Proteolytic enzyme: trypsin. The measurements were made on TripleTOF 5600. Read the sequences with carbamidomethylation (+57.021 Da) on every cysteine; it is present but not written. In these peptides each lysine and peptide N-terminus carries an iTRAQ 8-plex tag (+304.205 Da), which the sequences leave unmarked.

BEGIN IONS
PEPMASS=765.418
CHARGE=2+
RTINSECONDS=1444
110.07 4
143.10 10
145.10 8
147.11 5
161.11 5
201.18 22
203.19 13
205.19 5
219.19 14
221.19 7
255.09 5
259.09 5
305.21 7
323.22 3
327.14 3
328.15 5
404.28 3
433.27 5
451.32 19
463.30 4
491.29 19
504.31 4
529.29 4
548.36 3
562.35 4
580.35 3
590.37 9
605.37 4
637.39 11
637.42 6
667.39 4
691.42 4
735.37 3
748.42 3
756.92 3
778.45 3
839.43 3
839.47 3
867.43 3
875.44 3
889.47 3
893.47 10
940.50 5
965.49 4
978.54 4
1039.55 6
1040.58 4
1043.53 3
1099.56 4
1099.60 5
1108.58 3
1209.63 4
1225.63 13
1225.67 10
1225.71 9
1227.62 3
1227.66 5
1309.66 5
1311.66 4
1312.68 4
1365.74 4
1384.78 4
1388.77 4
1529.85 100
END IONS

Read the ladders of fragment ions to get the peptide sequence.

The precursor ion at m/z 765.418 carries charge 2+, so its neutral mass is 1528.821 Da.

y series, read from the C-terminus, starting from water plus a proton (19.018):
y1 451.32: +432.30 = K(+304.21)
y2 637.39: +186.07 = W
y 940.50: +303.11 = a gap (residues unknown)
Whole peptide (MH+) minus the last y ion: 589.33 = a gap (residues unknown)

b ladder from the N-terminus, baseline proton = 1.007:
b1 491.29: +490.28 = W with the terminal +304.21
b2 590.37: +99.08 = V
b3 691.42: +101.05 = T
b4 778.45: +87.03 = S
b5 893.47: +115.02 = D
Mass difference, last b ion to MH+ minus H2O: 618.35 = a gap (residues unknown)

The assignment is WVTSDWK, and calculation gives its mass as 1528.850 Da.

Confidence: very strong
Peak assignments: y1 at 451.32, a1 at 463.30, b1 at 491.29, b2 at 590.37, y2 at 637.39, b3 at 691.42, prec-NH3^2+ at 756.92, b4 at 778.45, y4 at 839.47, b5-H2O at 875.44, b5 at 893.47, y5 at 940.50, prec at 1529.85